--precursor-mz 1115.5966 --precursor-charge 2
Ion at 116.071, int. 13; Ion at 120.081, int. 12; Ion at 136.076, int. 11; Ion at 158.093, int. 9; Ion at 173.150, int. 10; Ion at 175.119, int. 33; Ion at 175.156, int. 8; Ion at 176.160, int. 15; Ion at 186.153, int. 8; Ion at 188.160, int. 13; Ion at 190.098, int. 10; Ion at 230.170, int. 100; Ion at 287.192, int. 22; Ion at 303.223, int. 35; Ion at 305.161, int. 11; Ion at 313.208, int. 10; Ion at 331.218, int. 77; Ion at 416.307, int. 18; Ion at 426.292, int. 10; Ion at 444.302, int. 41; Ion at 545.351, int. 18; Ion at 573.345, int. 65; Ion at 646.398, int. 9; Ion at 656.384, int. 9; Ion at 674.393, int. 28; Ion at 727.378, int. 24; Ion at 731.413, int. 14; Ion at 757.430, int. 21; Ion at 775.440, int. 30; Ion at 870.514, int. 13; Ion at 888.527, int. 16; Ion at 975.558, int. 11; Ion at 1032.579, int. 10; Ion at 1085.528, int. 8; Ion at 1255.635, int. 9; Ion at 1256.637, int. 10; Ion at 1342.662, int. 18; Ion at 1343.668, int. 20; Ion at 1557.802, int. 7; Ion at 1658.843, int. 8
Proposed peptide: (tmt)-TLETTISGLTAGEE(me)YVFR - 80%
Observed mass: 2229.179 Da
Fragment annotation: immonium F at 120.081, immonium Y at 136.076, y1-NH3 at 158.093, y1 at 175.119, cleaved tag at 230.170, a1 at 303.223, y2-NH3 at 305.161, b1 at 331.218, a2 at 416.307, b2-H2O at 426.292, b2 at 444.302, a3 at 545.351, b3 at 573.345, a4 at 646.398, b4-H2O at 656.384, b4 at 674.393, y5 at 727.378, b5-H2O at 757.430, b5 at 775.440, b6-H2O at 870.514, b6 at 888.527, b7 at 975.558, b8 at 1032.579, y9 at 1085.528, y11 at 1255.635, y11 13C at 1256.637, y12 at 1342.662, y12 13C at 1343.668

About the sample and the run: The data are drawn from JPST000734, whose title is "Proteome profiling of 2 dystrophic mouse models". Origin (species): Mus musculus. Muscle cryosections lysed in SDS, filter-aided digestion with trypsin, TMT10plex labelling, IPG-IEF pH 3.7-4.9 peptide fractionation; nanoLC C18 with DMSO/formic acid gradient, Q Exactive data-dependent top-5 HCD. Sample conditions: strain: C57BL/6 background; material: tibialis anterior muscle; health: mixed: healthy and Duchenne muscular dystrophy models; time: 16 weeks of age; multiplexed genotypes: wild type, mdx, mdx52 (3 mice each); fraction: IEF fraction 47. The sample was digested using trypsin. Precursors were fragmented using HCD; instrument: Q Exactive.